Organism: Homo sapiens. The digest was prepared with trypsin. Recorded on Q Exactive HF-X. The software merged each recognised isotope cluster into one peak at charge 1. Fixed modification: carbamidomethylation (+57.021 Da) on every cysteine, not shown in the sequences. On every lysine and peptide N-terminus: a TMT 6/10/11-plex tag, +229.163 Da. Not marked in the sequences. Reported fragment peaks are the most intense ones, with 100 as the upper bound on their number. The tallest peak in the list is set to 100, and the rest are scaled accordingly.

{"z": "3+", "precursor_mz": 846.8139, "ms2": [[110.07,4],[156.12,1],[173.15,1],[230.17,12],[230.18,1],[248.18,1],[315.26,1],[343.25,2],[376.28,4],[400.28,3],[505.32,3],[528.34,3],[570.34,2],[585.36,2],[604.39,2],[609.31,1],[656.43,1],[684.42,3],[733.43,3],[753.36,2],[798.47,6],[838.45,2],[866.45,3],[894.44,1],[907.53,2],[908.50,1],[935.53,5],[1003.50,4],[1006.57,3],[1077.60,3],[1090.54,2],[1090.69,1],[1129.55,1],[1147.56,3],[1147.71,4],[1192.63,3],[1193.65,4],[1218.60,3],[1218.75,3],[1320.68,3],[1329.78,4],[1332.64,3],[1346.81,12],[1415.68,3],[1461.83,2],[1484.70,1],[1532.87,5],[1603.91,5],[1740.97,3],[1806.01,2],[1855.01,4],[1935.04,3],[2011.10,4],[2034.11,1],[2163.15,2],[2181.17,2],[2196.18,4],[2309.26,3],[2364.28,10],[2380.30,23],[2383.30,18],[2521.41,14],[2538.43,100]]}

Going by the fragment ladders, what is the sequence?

Neutral precursor mass: 2537.420 Da, from m/z 846.8139 at charge 3+.

y ladder, starting at 19.018 for water plus a proton, read from the C-terminus:
y1 376.28: +357.26 = K(+229.16)
y2 505.32: +129.04 = E
y3 604.39: +99.07 = V
y4 733.43: +129.04 = E
y5 1090.69: +357.26 = K(+229.16)
y6 1147.71: +57.02 = G
y7 1218.75: +71.04 = A
y8 1346.81: +128.06 = Q
y9 1461.83: +115.02 = D
y10 1532.87: +71.04 = A
y11 1603.91: +71.04 = A
y12 1740.97: +137.06 = H
y13 1855.01: +114.04 = N
y(n) 2011.10: +156.09 = a gap, perhaps R, or G + V
y(n) 2196.18: +185.08 = a gap, perhaps A + N, or G + Q
Last y ion to whole peptide (MH+): 342.25 = L/I with the terminal +229.16

Beginning at a proton (1.007), read the b ions from the N-terminus:
b1 343.25: +342.24 = L/I with the terminal +229.16
b2 400.28: +57.03 = G
b3 528.34: +128.06 = Q
b4 585.36: +57.02 = G
b5 684.42: +99.06 = V
b6 798.47: +114.05 = N
b7 935.53: +137.06 = H
b8 1006.57: +71.04 = A
b9 1077.60: +71.03 = A
b10 1192.63: +115.03 = D
b11 1320.68: +128.05 = Q
b(n) 1806.01: +485.33 = a gap, perhaps K(+229.16) + Q
b(n) 1935.04: +129.03 = E
b(n) 2034.11: +99.07 = V
b(n) 2163.15: +129.04 = E
Final b -> MH+ less water: 357.27 = K(+229.16)

The matched peptide is LGQGVNHAADQAGKEVEK, calculated mass 2537.417 Da. Caveat: nothing in these steps tells L from I.

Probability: 0.99
Annotation: 110.07 is Imm-H, 230.17 is whole tag, 315.26 is a1, 343.25 is b1, 376.28 is y1, 400.28 is b2, 505.32 is y2, 528.34 is b3, 585.36 is b4, 604.39 is y3, 656.43 is a5, 684.42 is b5, 733.43 is y4, 798.47 is b6, 907.53 is a7, 935.53 is b7, 1006.57 is b8, 1077.60 is b9, 1090.69 is y5, 1147.71 is y6, 1192.63 is b10, 1218.75 is y7, 1320.68 is b11, 1329.78 is y8-NH3, 1346.81 is y8, 1461.83 is y9, 1532.87 is y10, 1603.91 is y11, 1740.97 is y12, 1806.01 is b14, 1855.01 is y13, 1935.04 is b15, 2011.10 is y15, 2034.11 is b16, 2163.15 is b17, 2196.18 is y17, 2538.43 is precursor